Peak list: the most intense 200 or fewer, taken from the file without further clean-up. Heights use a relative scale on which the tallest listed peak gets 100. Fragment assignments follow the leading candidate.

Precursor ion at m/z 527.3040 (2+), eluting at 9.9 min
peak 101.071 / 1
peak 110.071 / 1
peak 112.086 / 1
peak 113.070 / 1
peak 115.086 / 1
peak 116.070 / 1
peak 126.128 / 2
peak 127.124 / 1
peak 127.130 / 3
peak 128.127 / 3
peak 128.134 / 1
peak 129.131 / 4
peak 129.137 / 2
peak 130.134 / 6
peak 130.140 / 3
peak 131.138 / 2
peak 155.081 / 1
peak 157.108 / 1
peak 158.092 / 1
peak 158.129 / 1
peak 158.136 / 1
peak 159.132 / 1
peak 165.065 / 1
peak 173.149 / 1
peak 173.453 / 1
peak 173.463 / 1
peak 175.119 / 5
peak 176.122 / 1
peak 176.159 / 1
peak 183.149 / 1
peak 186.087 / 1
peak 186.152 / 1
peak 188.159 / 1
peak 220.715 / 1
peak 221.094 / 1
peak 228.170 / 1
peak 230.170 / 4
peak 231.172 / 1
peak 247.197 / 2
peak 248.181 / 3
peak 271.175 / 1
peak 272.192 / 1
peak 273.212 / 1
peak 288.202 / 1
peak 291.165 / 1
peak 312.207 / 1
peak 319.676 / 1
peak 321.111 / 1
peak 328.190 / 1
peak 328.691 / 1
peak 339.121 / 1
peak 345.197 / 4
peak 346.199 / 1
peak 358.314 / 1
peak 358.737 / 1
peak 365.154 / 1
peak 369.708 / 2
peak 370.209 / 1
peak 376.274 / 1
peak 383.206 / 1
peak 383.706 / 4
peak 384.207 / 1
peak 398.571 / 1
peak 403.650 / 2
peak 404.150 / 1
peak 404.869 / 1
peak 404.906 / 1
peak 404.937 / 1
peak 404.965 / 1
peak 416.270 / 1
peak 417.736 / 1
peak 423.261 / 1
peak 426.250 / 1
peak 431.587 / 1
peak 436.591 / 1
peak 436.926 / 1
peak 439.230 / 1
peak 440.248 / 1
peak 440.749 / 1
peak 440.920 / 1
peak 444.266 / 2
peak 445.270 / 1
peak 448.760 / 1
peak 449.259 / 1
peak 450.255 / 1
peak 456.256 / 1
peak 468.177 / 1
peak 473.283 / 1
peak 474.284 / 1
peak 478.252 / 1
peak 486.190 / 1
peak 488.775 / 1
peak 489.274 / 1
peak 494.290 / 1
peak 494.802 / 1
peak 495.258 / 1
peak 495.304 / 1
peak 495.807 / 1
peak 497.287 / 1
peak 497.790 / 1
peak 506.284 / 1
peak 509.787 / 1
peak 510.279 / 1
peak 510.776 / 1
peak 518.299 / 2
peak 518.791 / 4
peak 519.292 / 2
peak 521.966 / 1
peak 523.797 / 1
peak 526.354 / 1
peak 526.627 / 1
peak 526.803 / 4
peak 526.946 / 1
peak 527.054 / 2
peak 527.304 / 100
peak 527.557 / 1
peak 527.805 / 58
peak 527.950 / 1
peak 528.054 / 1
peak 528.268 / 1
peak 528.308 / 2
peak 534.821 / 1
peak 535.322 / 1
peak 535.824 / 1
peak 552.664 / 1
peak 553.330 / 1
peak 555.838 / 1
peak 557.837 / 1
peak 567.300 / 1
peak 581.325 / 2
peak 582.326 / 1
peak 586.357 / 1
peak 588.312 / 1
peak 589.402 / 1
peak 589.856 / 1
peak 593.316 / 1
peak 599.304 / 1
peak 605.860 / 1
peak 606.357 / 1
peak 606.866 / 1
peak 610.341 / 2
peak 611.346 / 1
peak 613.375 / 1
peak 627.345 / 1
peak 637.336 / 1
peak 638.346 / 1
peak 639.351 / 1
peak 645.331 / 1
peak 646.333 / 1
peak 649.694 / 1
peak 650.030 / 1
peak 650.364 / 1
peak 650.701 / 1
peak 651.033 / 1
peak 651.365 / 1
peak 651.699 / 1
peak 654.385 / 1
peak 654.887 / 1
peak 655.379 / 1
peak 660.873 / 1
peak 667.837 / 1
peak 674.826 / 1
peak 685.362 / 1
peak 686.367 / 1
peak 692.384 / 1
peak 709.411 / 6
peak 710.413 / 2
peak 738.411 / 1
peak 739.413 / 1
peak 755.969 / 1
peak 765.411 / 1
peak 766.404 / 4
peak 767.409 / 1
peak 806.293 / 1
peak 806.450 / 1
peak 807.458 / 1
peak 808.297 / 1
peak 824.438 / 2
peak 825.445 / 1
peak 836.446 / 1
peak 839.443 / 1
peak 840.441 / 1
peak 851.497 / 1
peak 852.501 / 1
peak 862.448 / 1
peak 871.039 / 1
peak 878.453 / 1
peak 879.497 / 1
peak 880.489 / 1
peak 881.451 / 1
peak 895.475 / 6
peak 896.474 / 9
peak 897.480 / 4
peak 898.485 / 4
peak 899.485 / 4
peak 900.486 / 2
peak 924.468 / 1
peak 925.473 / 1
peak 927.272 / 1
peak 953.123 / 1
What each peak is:
| m/z | ion |
|---|---|
| 175.119 | y1 +R |
| 288.202 | y2 +L |
| 473.283 | y4 +GQ |
| 610.341 | y5 +H |
| 709.411 | y6 +V |
| 345.197 | b1 +[+229.1629]-D |
| 444.266 | b2 +V |
| 581.325 | b3 +H |
| 638.346 | b4 +G |
| 319.676 | b4(2+) |
| 766.404 | b5 +Q |
| 383.706 | b5(2+) |
| 440.248 | b6(2+) +L |
| 157.108 | y1-H2O |
| 158.092 | y1-NH3 |
| 271.175 | y2-NH3 |
| 456.256 | y4-NH3 |
| 593.316 | y5-NH3 |
| 692.384 | y6-NH3 |
| 426.250 | b2-H2O |
| 553.330 | a3 |
| 738.411 | a5 |
| 518.299 | precursor-H2O(2+) |
| 518.791 | precursor-NH3(2+) |
| 527.304 | precursor(2+) |
| 186.087 | int GQ |
| 101.071 | immonium Q |
| 110.071 | immonium H |
| 112.086 | immonium R-NH3 |
| 230.170 | tag ion |
| 126.128 | reporter |
| 127.124 | reporter |
| 127.130 | reporter |
| 128.127 | reporter |
| 128.134 | reporter |
| 129.131 | reporter |
| 129.137 | reporter |
| 130.134 | reporter |
| 130.140 | reporter |
| 131.138 | reporter |
| 176.122 | y1 iso1 |
| 231.172 | tag ion iso1 |
| 346.199 | b1 iso1 |
| 384.207 | b5(2+) iso1 |
| 440.749 | b6(2+) iso1 |
| 445.270 | b2 iso1 |
| 474.284 | y4 iso1 |
| 519.292 | precursor-NH3(2+) iso1 |
| 527.805 | precursor(2+) iso1 |
| 582.326 | b3 iso1 |
| 611.346 | y5 iso1 |
| 639.351 | b4 iso1 |
| 710.413 | y6 iso1 |
| 739.413 | a5 iso1 |
| 767.409 | b5 iso1 |
Best candidate: [+229.1629]-DVHGQLR - 0.99
Modified residues: a TMT 6/10/11-plex tag on the N-terminus | Chemical formula: C42[13C]4H77N14[15N]O13 | Backbone bonds with an ion: 6 of 6 | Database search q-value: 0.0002 | Source protein: Elongator complex protein 6 (ELP6, Q0PNE2) | Precursor neutral mass: 1052.593 Da

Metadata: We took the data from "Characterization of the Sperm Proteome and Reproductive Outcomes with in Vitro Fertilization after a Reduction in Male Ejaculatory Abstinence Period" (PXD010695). The sample was sourced from Homo sapiens. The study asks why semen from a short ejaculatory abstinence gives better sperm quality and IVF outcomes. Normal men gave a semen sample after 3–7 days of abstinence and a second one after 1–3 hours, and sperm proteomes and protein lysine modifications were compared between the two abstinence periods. Conditions of this sample: material: sperm from semen; clinical group: normal. Digestion protease: trypsin. Setup: Orbitrap Fusion, HCD.